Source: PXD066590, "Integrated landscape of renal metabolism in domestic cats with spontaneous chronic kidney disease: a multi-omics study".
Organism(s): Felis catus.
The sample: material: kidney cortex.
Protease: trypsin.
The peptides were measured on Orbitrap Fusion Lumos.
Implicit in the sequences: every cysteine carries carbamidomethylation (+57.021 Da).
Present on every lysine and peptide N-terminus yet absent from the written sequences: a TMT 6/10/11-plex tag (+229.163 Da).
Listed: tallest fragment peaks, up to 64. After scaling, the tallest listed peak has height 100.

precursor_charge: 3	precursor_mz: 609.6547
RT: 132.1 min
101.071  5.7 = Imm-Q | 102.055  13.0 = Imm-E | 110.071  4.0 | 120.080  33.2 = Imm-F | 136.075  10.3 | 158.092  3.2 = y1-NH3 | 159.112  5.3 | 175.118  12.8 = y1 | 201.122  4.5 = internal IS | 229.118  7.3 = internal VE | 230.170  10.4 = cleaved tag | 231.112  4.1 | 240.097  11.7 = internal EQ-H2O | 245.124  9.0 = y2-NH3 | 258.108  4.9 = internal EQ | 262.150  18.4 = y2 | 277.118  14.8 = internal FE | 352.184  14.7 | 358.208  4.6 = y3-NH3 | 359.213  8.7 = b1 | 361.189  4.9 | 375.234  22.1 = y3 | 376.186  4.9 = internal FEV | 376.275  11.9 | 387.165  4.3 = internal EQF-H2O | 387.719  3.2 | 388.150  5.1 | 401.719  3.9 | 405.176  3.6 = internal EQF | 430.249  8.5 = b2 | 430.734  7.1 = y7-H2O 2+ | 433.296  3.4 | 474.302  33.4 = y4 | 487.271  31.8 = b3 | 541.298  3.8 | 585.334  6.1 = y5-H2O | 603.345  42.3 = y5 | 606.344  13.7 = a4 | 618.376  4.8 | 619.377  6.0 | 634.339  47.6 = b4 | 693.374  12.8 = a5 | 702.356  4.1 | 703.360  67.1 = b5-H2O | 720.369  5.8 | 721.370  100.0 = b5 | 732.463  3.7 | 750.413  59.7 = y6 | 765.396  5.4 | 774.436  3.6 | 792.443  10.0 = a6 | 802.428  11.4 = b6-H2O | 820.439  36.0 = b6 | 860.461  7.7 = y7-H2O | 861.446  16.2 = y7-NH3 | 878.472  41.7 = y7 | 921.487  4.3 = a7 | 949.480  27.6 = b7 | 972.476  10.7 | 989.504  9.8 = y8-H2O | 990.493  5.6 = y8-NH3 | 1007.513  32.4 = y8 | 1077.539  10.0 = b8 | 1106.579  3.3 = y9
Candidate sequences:
- EAGFSVEQFEVISR	99%
Modified residues: only the fixed ones | Chemical formula: C79[13C]4H128N19[15N]O26 | Theoretical neutral mass: 1825.9413 Da | Matched intensity: 88% | Source protein: Nicotinamide N-methyltransferase (NNMT, A0ABI7ZDY4) | Organism: Felis catus | Neutral mass: 1825.942 Da | Stretches of unproven order: none